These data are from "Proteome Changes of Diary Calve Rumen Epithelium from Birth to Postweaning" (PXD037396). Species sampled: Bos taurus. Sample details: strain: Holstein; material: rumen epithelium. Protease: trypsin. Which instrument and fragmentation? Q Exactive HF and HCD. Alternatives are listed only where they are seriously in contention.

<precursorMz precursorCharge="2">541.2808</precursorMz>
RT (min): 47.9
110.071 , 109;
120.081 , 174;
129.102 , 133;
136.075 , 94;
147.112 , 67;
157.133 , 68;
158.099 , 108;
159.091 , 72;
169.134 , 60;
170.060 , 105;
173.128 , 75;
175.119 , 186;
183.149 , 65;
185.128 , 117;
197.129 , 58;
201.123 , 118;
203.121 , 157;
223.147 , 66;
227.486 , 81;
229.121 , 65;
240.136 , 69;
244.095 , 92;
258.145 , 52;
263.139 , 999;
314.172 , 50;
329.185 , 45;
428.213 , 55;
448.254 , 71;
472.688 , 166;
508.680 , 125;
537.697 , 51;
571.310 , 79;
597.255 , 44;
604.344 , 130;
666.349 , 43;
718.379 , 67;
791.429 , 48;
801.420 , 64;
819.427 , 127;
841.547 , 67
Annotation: 263.139 y2, 120.081 imm(F), 819.427 b7, 571.310 b5, 240.136 b2-H2O, 718.379 b6, 801.420 b7-H2O, 258.145 b2, 314.172 int EAL, 791.429 a7, 329.185 b3
Ranking:
1. KEALEFTPF: very high
Modified residues: none; Calculated monoisotopic mass: 1080.5492 Da; Mass error: -2.0 ppm; Matched intensity: 40%; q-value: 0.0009; Neutral mass: 1080.547 Da; Stretches of unproven order: K1-E2, L4-E5, P8-F9